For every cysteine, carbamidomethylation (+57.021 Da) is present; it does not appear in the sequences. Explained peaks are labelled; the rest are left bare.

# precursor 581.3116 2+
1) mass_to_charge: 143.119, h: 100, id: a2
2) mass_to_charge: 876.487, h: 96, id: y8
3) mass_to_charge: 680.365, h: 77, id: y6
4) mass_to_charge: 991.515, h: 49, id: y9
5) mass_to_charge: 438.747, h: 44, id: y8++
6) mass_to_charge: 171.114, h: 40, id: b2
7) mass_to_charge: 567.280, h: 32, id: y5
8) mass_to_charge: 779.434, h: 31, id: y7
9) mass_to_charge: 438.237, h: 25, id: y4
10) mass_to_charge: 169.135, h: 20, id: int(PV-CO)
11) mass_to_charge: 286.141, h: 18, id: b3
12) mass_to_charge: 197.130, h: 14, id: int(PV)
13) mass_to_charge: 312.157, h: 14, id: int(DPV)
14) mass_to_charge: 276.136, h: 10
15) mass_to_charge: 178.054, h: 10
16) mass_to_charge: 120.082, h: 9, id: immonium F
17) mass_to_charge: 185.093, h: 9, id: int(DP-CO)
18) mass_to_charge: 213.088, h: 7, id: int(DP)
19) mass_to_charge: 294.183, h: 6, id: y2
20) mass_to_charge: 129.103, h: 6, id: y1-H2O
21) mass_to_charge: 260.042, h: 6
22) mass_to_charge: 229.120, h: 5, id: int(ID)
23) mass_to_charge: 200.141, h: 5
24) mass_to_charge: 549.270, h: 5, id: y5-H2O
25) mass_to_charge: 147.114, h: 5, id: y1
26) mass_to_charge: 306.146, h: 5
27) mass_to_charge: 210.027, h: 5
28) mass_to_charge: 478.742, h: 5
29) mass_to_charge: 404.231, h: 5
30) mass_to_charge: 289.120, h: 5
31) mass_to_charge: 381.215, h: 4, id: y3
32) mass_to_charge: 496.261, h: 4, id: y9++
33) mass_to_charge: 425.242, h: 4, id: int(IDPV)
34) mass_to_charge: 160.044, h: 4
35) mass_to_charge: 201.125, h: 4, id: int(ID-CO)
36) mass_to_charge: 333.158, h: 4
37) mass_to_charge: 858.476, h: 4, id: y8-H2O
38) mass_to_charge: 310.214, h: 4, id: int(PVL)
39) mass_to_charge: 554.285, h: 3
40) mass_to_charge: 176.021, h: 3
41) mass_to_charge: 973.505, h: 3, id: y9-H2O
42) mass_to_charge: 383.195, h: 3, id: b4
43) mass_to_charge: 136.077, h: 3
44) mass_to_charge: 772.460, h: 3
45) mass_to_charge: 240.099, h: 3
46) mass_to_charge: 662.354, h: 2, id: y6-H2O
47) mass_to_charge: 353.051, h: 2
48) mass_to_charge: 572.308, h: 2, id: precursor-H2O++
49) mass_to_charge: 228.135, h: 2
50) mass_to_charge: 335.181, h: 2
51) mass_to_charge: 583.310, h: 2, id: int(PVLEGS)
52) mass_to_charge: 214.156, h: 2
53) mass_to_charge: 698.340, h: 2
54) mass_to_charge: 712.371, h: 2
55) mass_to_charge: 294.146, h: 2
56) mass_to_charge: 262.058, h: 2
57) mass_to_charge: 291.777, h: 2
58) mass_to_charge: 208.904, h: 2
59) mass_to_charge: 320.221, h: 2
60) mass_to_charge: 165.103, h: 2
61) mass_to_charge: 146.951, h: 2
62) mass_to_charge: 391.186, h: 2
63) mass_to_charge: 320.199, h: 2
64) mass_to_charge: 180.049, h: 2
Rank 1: GIDPVLEGSFK
Conf.: almost certain
Molecular formula: C53H84N12O17; Theoretical neutral mass: 1160.6077 Da; Mass error: +0.8 ppm; Intensity explained: 85%; Cleavages seen: 9 of 10; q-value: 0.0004; Source protein: Nitrite oxidoreductase subunit A (narG, Q1PZD8); Taxon: Kuenenia stuttgartiensis; Observed mass: 1160.609 Da; Stretches of unproven order: G1-I2

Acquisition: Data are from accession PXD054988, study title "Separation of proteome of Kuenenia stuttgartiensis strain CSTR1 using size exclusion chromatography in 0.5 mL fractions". Organism of origin: Candidatus Kuenenia stuttgartensis. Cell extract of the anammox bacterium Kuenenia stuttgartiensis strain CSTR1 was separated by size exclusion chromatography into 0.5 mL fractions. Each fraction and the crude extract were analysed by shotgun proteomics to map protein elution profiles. Sample conditions: run type: fraction series; strain: CSTR1; material: cell extract; extract: size exclusion fraction F4 (0.5 mL); fraction: F4. Digest: trypsin. Instrument: Orbitrap Fusion (fragmentation by HCD).